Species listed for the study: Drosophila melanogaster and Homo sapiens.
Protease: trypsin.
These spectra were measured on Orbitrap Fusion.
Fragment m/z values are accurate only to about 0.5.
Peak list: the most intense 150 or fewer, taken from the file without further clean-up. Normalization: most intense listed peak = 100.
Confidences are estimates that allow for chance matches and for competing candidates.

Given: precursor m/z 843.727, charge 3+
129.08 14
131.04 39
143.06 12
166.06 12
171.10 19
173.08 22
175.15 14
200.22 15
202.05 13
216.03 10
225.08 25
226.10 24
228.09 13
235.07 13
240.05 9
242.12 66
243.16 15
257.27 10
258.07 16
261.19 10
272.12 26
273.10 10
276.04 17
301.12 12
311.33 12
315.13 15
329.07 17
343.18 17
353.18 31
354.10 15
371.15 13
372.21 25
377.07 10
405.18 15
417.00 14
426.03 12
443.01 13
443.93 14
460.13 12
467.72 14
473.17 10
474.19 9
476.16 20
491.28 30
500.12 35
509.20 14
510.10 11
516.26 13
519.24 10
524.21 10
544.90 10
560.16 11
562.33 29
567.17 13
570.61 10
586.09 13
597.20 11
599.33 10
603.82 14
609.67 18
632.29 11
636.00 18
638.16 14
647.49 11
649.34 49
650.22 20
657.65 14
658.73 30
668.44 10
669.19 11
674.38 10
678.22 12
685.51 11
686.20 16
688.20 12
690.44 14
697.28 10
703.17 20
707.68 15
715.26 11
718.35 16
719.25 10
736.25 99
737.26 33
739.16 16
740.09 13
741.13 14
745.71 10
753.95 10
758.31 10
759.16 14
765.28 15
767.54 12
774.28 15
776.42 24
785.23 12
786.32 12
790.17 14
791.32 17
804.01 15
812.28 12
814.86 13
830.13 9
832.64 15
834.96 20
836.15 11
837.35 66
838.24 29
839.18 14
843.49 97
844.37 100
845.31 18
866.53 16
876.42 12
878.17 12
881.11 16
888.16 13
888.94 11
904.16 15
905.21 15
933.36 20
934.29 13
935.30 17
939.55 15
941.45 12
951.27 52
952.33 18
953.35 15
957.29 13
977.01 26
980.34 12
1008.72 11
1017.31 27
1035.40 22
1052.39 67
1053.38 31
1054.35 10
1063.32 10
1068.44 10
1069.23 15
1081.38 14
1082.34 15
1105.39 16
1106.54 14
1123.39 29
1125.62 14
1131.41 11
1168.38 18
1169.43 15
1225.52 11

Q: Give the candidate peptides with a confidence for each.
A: LQSSESASNINSSTATNTSSANTTR (confidence 0.99)

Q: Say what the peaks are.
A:
mz,ion
175.15,y1
242.12,b2
276.04,y2
301.12,a3
329.07,b3
377.07,y3
491.28,y4
562.33,y5 or y11(2+)
649.34,y6
650.22,y6 M+1
703.17,b7
736.25,y7
737.26,y7 M+1
790.17,b8 or b16(2+)
837.35,y8
838.24,y8 M+1
951.27,y9
952.33,y9 M+1
1017.31,b10
1052.39,y10
1053.38,y10 M+1
1123.39,y11
1131.41,b11

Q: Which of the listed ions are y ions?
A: y1, y2, y3, y4, y6, y7, y8, y9, y10 and y11.